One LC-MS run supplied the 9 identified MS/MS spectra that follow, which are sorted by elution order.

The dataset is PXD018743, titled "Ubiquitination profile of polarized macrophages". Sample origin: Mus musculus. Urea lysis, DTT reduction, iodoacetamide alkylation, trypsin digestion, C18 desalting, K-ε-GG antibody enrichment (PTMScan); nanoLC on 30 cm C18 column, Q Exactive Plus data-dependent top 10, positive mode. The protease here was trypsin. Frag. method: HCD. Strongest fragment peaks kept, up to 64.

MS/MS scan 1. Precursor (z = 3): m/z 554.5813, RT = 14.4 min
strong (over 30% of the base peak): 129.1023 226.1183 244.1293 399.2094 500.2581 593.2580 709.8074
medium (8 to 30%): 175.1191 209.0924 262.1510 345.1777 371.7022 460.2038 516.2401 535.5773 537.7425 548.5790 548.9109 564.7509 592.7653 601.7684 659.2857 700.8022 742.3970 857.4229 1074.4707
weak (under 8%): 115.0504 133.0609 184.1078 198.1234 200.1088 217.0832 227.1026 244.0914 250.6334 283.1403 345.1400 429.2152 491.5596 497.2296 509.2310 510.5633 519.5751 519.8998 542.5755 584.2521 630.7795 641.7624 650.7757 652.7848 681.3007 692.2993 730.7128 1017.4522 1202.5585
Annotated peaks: y11++ 709.8074, b2-H2O 226.1183, y4 500.2581, y9-NH3++ 593.2580, b2 244.1293, y3 399.2094, y2 262.1510, y12+++ 516.2401, y8++ 537.7425, y10++ 659.2857, precursor-NH3+++ 548.9109, b11++ 700.8022, y8 1074.4707, y9-H2O++ 592.7653, y6 857.4229, y9++ 601.7684, precursor-H2O+++ 548.5790, y5 742.3970, y1 175.1191, y5++ 371.7022, b3 345.1777, b4 460.2038, b2-NH3 227.1026, y7 1017.4522, y3++ 200.1088, y6++ 429.2152, y7++ 509.2310, internal TDQ 345.1400, y10-NH3++ 650.7757, y4++ 250.6334, internal DQ 244.0914, internal TD 217.0832
Proposed peptides:
1. DKTDQGC(cam)DK(gg)THSR, probability 99%
Elemental formula: C63H104N24O27S; Theoretical neutral mass: 1660.7223 Da; Intensity explained: 73%; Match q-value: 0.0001; Measured neutral mass: 1660.722 Da

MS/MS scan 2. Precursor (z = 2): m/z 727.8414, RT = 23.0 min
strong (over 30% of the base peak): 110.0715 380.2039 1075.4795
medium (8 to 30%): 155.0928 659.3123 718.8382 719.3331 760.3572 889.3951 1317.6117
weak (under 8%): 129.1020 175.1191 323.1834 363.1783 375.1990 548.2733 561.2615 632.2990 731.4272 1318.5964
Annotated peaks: y9 1075.4795, Imm-H 110.0715, b2 380.2039, y8 889.3951, y10 1317.6117, y10++ 659.3123, precursor-NH3++ 719.3331, precursor-H2O++ 718.8382, y7 760.3572, y3 375.1990, y1 175.1191, y6 632.2990, b3-H2O 548.2733, y5 561.2615, b2-NH3 363.1783
Proposed peptides:
1. HK(gg)WEQAGEAER, probability 99%
Elemental formula: C61H91N21O21; Theoretical neutral mass: 1453.6698 Da; Intensity explained: 91%; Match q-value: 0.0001; Measured neutral mass: 1453.668 Da

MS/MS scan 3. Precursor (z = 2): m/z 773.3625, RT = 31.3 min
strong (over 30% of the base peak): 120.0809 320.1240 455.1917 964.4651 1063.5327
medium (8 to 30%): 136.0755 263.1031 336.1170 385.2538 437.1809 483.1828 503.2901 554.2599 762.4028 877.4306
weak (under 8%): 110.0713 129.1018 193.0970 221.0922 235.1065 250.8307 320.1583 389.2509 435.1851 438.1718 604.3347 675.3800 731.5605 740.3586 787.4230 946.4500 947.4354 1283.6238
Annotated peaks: y8 964.4651, a4 455.1917, y9 1063.5327, b3 320.1240, Imm-F 120.0809, b2 263.1031, Imm-Y 136.0755, y7 877.4306, y6 762.4028, internal DGY 336.1170, b4 483.1828, y3 503.2901, y4 604.3347, y8-NH3 947.4354, y5 675.3800, internal GY-CO 193.0970, a2 235.1065, internal GYV 320.1583, internal DGYV 435.1851, y1-H2O 129.1018, internal GY 221.0922, y11 1283.6238, y8-H2O 946.4500, y2 389.2509
Proposed peptides:
1. FDGYVSDSATNK(gg)K, probability 99%
Elemental formula: C66H100N18O25; Theoretical neutral mass: 1544.7107 Da; Intensity explained: 86%; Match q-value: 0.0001; Measured neutral mass: 1544.710 Da

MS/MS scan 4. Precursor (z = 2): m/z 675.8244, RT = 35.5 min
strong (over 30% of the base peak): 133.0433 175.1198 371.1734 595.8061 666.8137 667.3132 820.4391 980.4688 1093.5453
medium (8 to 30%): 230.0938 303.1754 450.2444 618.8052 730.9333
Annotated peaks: y6 980.4688, b3 371.1734, y8++ 595.8061, precursor-NH3++ 667.3132, y5 820.4391, y7 1093.5453, y1 175.1198, a1 133.0433, precursor-H2O++ 666.8137, y3 450.2444, y2 303.1754, a2 230.0938
Proposed peptides:
1. C(cam)PLC(cam)QK(gg)FQR, probability 99%
Elemental formula: C56H91N19O16S2; Theoretical neutral mass: 1349.6333 Da; Intensity explained: 93%; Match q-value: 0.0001; Measured neutral mass: 1349.634 Da

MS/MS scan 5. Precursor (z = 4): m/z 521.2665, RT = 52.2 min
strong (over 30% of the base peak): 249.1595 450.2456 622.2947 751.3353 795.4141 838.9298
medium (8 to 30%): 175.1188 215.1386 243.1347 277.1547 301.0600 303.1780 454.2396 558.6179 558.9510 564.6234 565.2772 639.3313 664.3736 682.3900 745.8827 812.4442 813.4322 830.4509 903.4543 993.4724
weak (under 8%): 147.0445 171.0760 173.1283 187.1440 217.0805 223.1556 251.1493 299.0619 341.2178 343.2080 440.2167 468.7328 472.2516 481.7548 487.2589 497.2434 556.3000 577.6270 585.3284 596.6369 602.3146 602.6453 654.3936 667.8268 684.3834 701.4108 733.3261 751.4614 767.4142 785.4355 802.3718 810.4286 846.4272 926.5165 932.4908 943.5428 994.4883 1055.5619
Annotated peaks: a2 249.1595, y5 622.2947, y6 751.3353, y13++ 838.9298, y3 450.2456, y12++ 795.4141, internal LE-CO 215.1386, y14++ 903.4543, y1 175.1188, b2 277.1547, y4 565.2772, internal LE 243.1347, y7 993.4724, y11++ 745.8827, y2 303.1780, y14+++ 602.6453, y6-H2O 733.3261, y7++ 497.2434, internal ESVR 472.2516, internal ES 217.0805, y10++ 667.8268, internal SVR 343.2080
Proposed peptides:
1. YLESVRPLMK(gg)EGDFQR, probability 99%
Elemental formula: C91H144N26O28S; Theoretical neutral mass: 2081.0364 Da; Intensity explained: 65%; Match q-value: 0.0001; Measured neutral mass: 2081.037 Da

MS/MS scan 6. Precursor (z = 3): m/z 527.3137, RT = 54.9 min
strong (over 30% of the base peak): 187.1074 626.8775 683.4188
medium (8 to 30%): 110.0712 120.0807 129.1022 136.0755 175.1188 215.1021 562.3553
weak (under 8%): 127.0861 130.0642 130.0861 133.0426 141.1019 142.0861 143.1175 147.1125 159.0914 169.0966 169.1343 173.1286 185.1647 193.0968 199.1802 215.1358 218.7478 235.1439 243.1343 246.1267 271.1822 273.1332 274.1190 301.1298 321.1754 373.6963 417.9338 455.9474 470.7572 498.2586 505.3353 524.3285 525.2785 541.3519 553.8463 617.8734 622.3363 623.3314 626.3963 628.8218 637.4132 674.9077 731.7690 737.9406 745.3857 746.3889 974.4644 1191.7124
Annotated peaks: y10++ 683.4188, a2 187.1074, y9++ 626.8775, y8++ 562.3553, b2 215.1021, y1 175.1188, y9-H2O++ 617.8734, y10-NH3++ 674.9077, y4-NH3 524.3285, y10+++ 455.9474, y4 541.3519, y7++ 505.3353, internal LE 243.1343, y4++ 271.1822, y8-NH3++ 553.8463, y5-NH3 637.4132
Proposed peptides:
1. DVLENK(gg)LLPLRR, probability 99%
Elemental formula: C69H122N22O20; Theoretical neutral mass: 1578.9206 Da; Intensity explained: 69%; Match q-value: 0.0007; Measured neutral mass: 1578.919 Da

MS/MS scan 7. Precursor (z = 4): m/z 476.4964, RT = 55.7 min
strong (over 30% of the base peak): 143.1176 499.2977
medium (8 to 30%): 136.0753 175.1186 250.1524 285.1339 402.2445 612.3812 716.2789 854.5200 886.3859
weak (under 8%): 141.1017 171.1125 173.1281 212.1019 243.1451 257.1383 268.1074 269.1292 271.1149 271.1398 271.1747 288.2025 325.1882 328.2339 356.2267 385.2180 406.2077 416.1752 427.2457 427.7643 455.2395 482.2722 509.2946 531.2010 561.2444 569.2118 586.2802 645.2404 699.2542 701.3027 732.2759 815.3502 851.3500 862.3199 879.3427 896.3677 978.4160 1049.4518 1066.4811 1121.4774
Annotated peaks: y4 499.2977, a2 143.1176, Imm-Y 136.0753, y5 612.3812, y4++ 250.1524, internal FH 285.1339, y3 402.2445, y6 854.5200, y1 175.1186, b8 886.3859, b2 171.1125, b7 815.3502, y4-NH3 482.2722, internal K(gg)I-CO 328.2339, internal PN 212.1019, b9 1049.4518, y2 288.2025, internal K(gg)I 356.2267, internal FHM 416.1752, y7++ 509.2946, b6 701.3027, internal FH-CO 257.1383, internal FHMD 531.2010, internal YK(gg) 406.2077, y3-NH3 385.2180, b4 455.2395, b5 586.2802, internal IPN 325.1882, a4 427.2457, y2-NH3 271.1747, y6++ 427.7643
Proposed peptides:
1. AVFHMDNAYK(gg)IPNIR, probability 99%
Elemental formula: C85H131N25O23S; Theoretical neutral mass: 1901.9570 Da; Intensity explained: 83%; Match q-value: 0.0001; Measured neutral mass: 1901.956 Da

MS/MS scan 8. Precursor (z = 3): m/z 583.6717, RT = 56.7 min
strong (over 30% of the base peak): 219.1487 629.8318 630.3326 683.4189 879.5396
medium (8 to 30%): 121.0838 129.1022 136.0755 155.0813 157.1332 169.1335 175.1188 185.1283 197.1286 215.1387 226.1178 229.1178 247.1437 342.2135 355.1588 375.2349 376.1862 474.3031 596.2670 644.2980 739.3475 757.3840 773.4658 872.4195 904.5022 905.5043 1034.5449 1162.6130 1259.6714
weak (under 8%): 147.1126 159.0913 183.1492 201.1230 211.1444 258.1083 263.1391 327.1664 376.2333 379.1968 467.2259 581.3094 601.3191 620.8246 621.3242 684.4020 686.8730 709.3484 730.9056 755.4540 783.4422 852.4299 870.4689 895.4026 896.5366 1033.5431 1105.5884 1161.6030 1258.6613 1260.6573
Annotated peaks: y8 879.5396, y6 683.4189, b6 757.3840, y1 175.1188, b5 644.2980, b11-H2O 1259.6714, y6++ 342.2135, b7 870.4689, b6++ 379.1968, b11-NH3 1260.6573, b2-NH3 327.1664
Proposed peptides:
1. TK(gg)DGQILPVPNVVVR, probability 90%
Elemental formula: C77H133N23O23; Theoretical neutral mass: 1747.9945 Da; Intensity explained: 24%; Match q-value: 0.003; Measured neutral mass: 1747.993 Da

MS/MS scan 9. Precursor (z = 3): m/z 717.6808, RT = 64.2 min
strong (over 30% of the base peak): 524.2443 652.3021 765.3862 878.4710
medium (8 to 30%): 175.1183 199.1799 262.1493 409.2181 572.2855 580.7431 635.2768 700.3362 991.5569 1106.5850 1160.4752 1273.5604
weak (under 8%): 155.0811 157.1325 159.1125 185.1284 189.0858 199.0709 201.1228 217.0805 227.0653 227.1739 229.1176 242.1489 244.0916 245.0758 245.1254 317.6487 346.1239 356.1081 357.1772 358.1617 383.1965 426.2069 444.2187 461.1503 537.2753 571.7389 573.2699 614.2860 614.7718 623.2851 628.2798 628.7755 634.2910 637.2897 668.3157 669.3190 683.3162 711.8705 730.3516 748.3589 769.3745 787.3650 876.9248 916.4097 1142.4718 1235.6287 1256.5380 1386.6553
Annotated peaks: y6 765.3862, y5 652.3021, y7 878.4710, y4 524.2443, y3 409.2181, b10 1160.4752, b11 1273.5604, y5-NH3 635.2768, b10++ 580.7431, b6 700.3362, y8 991.5569, y1 175.1183, y2 262.1493, y9 1106.5850, internal LL-CO 199.1799, internal SE 217.0805, internal SEED 461.1503, y5-H2O 634.2910, b12 1386.6553, b7 787.3650, internal LL 227.1739, y10 1235.6287, b4 444.2187, internal ED 245.0758, b11++ 637.2897, internal DL-CO 201.1228, b8 916.4097, y6++ 383.1965, b11-NH3++ 628.7755, b11-H2O++ 628.2798, y6-NH3 748.3589, b10-H2O 1142.4718, internal LQ 242.1489, b10-H2O++ 571.7389, internal DL 229.1176, internal EDL 358.1617, internal ED-H2O 227.0653, internal SEE 346.1239, internal SE-H2O 199.0709, internal QD 244.0916, internal LQD 357.1772, b11-NH3 1256.5380, b4-H2O 426.2069, y5-H2O++ 317.6487, y2-NH3 245.1254, internal SE-CO 189.0858
Proposed peptides:
1. GGSK(gg)QQSEEDLLLQDFSR, probability 99%
Elemental formula: C89H143N27O35; Theoretical neutral mass: 2150.0240 Da; Intensity explained: 87%; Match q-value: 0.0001; Measured neutral mass: 2150.021 Da